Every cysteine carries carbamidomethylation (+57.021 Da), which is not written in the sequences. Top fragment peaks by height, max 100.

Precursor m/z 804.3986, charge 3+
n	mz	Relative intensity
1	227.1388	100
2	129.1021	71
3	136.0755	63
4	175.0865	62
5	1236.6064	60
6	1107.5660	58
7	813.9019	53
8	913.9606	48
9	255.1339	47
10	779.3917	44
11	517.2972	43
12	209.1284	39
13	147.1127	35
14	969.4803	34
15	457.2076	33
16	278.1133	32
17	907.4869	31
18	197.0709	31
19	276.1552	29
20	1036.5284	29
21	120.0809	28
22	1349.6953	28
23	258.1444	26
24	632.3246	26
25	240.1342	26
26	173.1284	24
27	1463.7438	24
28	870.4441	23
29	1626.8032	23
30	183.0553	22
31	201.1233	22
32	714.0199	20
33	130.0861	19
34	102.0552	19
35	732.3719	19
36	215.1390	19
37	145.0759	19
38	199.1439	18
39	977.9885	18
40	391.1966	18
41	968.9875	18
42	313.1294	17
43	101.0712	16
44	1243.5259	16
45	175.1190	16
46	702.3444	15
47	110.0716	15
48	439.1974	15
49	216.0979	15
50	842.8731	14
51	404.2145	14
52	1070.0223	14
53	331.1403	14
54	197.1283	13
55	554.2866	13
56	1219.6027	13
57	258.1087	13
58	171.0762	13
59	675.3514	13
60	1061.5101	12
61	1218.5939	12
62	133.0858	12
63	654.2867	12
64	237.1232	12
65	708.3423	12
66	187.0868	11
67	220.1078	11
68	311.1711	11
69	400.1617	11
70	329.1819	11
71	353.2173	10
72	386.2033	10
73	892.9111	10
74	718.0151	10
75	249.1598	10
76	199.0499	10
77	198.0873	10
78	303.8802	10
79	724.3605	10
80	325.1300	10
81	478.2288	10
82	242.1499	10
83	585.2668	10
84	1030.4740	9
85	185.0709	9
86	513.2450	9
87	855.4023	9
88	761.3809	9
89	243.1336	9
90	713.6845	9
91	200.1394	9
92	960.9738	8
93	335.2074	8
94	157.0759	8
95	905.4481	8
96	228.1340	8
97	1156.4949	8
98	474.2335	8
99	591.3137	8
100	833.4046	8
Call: (+27.99)-ELWQSIYNLEAEKFDLQEK (tentative, 50%); another sequence or form (tentative, 50%)
Fragment ions:
129.1021  y_1-H2O
136.0755  imm. Y
1236.6064  y_10
1107.5660  y_9
813.9019  y_13++
913.9606  y_15++
779.3917  y_6
517.2972  y_4
147.1127  y_1
969.4803  y_16-NH3++
457.2076  b_3
278.1133  int YN
907.4869  y_7
276.1552  y_2
1036.5284  y_8
120.0809  imm. F
1349.6953  y_11
258.1444  y_2-H2O
632.3246  y_5
173.1284  int SI-CO
1463.7438  y_12
870.4441  y_14++
1626.8032  y_13
201.1233  int SI
130.0861  y_1-NH3
102.0552  imm. E
732.3719  y_12++
977.9885  y_16++
391.1966  int IYN
968.9875  y_16-H2O++
101.0712  imm. Q
439.1974  b_3-H2O
216.0979  int QS
404.2145  y_3
554.2866  y_9++
1219.6027  y_10-H2O 13C
258.1087  int QE
675.3514  y_11++
1218.5939  y_10-H2O
654.2867  b_5-H2O
311.1711  int QSI-H2O
329.1819  int QSI
386.2033  y_3-H2O
198.0873  int QS-H2O
478.2288  int SIYN
242.1499  int LQ
585.2668  b_4
761.3809  y_6-H2O
243.1336  a_2
200.1394  int NL-CO
905.4481  y_15-NH3++
228.1340  int NL

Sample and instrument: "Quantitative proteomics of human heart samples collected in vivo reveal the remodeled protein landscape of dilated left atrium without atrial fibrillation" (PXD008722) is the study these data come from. The sample analysed here came from Homo sapiens. Experimental condition: material: right atrium biopsy; clinical group: mitral valve regurgitation; fraction: 9. The digesting enzyme was trypsin. Instrument used: Q Exactive. Fragmentation used: HCD.